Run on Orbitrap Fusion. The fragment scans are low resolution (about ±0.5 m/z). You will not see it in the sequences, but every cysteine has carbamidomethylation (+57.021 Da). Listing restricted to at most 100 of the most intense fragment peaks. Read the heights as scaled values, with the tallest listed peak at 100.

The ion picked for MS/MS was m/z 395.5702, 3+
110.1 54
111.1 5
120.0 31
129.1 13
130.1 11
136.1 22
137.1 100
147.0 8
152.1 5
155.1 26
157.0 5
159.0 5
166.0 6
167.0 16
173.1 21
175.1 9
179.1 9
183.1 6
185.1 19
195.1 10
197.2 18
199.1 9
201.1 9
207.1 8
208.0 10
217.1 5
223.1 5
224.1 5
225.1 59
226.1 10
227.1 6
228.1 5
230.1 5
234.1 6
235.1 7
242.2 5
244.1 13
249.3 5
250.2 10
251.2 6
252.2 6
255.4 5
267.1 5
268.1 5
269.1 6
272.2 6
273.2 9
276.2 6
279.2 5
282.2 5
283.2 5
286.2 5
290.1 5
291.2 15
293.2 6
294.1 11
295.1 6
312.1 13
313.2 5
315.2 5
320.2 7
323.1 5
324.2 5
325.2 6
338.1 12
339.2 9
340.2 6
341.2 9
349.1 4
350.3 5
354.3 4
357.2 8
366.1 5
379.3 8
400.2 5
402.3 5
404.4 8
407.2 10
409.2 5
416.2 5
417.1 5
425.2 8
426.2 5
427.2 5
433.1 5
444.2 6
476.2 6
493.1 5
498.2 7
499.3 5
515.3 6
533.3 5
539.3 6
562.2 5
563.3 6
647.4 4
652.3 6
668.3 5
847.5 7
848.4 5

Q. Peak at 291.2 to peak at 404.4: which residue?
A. The residue matching the gap of 113.2 is leucine or isoleucine (L/I), residue mass 113.1.

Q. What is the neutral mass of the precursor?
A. 1183.689 Da = 3 × (m/z − 1.00728).

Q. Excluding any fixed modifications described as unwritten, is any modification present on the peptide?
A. Affirmative: a heavy SILAC label on K9 and a heavy SILAC label on K10.

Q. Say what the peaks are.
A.
- 155.1: y(1) +K[Label:13C(6)15N(2)]
- 291.2: y(2) +K[Label:13C(6)15N(2)]
- 404.4: y(3) +L
- 533.3: y(4) +E
- 647.4: y(5) +N
- 847.5: y(7) +SL
- 201.1: b(2) +IS
- 338.1: b(3) +H
- 425.2: b(4) +S
- 652.3: b(6) +LN
- 137.1: y(1)-H2O
- 273.2: y(2)-H2O
- 407.2: b(4)-H2O
- 173.1: a(2)
- 110.1: immonium H

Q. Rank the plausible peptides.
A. {"ISHSLNELK[Label:13C(6)15N(2)]K[Label:13C(6)15N(2)]": "almost certain"}

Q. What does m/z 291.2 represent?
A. m/z 291.2, ion y(2), the last 2 residues (KK), charge 1+.

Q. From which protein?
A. Alpha-catulin (CTNNAL1, Q9UBT7), residues 386 to 395.